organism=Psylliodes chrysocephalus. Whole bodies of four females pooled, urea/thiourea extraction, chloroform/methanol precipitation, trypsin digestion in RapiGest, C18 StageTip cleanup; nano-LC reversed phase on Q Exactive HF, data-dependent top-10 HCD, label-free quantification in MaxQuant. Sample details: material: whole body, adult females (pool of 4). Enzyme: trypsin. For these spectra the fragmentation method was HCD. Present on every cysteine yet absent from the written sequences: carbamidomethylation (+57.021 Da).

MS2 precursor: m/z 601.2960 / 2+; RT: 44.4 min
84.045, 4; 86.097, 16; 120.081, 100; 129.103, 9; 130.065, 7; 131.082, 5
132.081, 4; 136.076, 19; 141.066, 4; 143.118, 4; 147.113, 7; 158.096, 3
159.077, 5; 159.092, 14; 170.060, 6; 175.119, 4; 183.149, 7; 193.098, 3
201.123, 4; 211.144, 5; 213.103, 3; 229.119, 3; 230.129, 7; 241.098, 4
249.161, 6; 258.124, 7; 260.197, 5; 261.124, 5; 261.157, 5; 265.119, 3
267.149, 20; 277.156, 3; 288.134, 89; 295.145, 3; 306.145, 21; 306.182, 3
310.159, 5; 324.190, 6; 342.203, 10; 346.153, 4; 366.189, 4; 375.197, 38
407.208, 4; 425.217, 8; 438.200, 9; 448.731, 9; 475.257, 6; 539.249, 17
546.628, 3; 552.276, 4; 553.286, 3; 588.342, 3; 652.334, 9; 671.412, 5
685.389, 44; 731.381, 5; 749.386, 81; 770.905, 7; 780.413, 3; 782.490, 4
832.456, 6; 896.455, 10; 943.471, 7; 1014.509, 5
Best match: GTFFPLTGM[Oxidation]SK
Assignment confidence: 90%
Modifications: oxidation on M9
Molecular formula: C55H84N12O16S
Mass error: -6.2 ppm
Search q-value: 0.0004
Source protein: arginine kinase (PSYICH_LOCUS4145, A0A9P0CNS8)
Position in protein: 165-175
Species: Psylliodes chrysocephalus
Explained peaks: immonium L/I = 86.097, immonium F = 120.081, y1-H2O = 129.103, a2 = 131.082, b2-H2O = 141.066, y1 = 147.113, b2 = 159.077, internal-PL-CO = 183.149, internal-PL = 211.144, y5-H2O^2 = 261.124, internal-FF-CO = 267.149, b3-H2O = 288.134, internal-FF = 295.145, b3 = 306.145, y7-H2O^2 = 366.189, y7^2 = 375.197, y4 = 438.200, y8^2 = 448.731, y5 = 539.249, y6 = 652.334, y7-CH4SO = 685.389, y7-H2O = 731.381, y7 = 749.386, y8-CH4SO = 832.456, y8 = 896.455